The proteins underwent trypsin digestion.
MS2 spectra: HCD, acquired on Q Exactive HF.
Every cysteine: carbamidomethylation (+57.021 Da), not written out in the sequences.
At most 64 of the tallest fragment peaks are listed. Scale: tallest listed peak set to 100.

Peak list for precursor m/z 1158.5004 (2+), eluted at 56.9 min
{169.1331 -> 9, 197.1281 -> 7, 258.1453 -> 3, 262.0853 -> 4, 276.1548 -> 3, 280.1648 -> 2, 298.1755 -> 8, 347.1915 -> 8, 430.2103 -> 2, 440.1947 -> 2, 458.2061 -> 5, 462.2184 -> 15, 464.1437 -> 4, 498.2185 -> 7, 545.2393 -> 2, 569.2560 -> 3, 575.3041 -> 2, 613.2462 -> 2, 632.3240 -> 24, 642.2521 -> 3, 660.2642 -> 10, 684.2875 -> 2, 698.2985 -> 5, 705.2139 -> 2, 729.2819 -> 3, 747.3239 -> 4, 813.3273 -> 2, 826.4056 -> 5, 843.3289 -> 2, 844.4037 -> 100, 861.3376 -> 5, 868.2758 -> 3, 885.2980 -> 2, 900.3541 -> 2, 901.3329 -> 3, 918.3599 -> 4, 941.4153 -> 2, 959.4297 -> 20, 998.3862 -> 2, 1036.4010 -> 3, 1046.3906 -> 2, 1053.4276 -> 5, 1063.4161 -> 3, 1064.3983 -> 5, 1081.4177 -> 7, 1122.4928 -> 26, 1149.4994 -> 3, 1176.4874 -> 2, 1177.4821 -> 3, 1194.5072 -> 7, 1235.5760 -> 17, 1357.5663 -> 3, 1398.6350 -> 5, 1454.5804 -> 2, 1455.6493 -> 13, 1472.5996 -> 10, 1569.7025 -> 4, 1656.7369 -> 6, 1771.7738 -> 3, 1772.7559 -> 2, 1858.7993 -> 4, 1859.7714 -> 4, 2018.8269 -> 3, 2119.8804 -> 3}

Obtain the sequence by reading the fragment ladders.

Precursor m/z 1158.5004, charge 2+, neutral mass 2314.986 Da.

y ladder as read from the C-terminus, with water plus a proton (19.018) as the base:
y2 276.1548: +257.1370 = a gap that could be E + K, or R + T
y3 347.1915: +71.0367 = A
y4 462.2184: +115.0269 = D
y5 575.3041: +113.0857 = L/I
y6 632.3240: +57.0199 = G
y8 844.4037: +212.0797 = a gap that could be D + P
y9 959.4297: +115.0260 = D
y10 1122.4928: +163.0631 = Y
y11 1235.5760: +113.0832 = L/I
y12 1398.6350: +163.0590 = Y
y13 1455.6493: +57.0143 = G
y14 1569.7025: +114.0532 = N
y15 1656.7369: +87.0344 = S
y16 1771.7738: +115.0369 = D
y17 1858.7993: +87.0255 = S
y18 2018.8269: +160.0276 = C(+57.02)
y19 2119.8804: +101.0535 = T
Between the last y ion and the whole peptide (MH+): 196.11 = a gap that could be P + V

b series | from N-terminus | start H+ (1.007):
b2 197.1281: +196.1208 = a gap that could be P + V
b3 298.1755: +101.0474 = T
b4 458.2061: +160.0306 = C(+57.02)
b5 545.2393: +87.0332 = S
b6 660.2642: +115.0249 = D
b8 861.3376: +201.0734 = a gap that could be N + S
b9 918.3599: +57.0223 = G
b10 1081.4177: +163.0578 = Y
b11 1194.5072: +113.0895 = L/I
b12 1357.5663: +163.0591 = Y
b13 1472.5996: +115.0333 = D

These steps get as far as [gap 196.1208]TCSDSNGYLYD[gap 212.0797]GLDA[gap 257.1370], leaving the gaps open. Mass does not tell L from I, so L stands for either.

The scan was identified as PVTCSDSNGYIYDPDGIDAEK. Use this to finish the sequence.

196.1208 = PV (calculated 196.121)
212.0797 = PD (calculated 212.080)
257.1370 = EK (calculated 257.138)
Whole peptide: calculated 2314.990 Da, measured 2314.986.

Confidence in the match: secure, 99%
Annotation: 169.1331 a2 | 197.1281 b2 | 258.1453 y2-18 | 262.0853 int. TC | 276.1548 y2 | 280.1648 b3-18 | 298.1755 b3 | 347.1915 y3 | 430.2103 a4 | 440.1947 b4-18 | 458.2061 b4 | 462.2184 y4 | 464.1437 int. TCSD | 498.2185 int. PDGID | 545.2393 b5 | 569.2560 int. PDGIDA | 575.3041 y5 | 632.3240 y6 | 642.2521 b6-18 | 660.2642 b6 | 729.2819 b7-18 | 843.3289 b8-18 | 844.4037 y8 | 861.3376 b8 | 900.3541 b9-18 | 901.3329 b9-17 | 918.3599 b9 | 941.4153 y9-18 | 959.4297 y9 | 1053.4276 a10 | 1063.4161 b10-18 | 1064.3983 b10-17 | 1081.4177 b10 | 1122.4928 y10 | 1149.4994 precursor-18^2 | 1176.4874 b11-18 | 1177.4821 b11-17 | 1194.5072 b11 | 1235.5760 y11 | 1357.5663 b12 | 1398.6350 y12 | 1454.5804 b13-18 | 1455.6493 y13 | 1472.5996 b13 | 1569.7025 y14 | 1656.7369 y15 | 1771.7738 y16 | 1858.7993 y17 | 2018.8269 y18 | 2119.8804 y19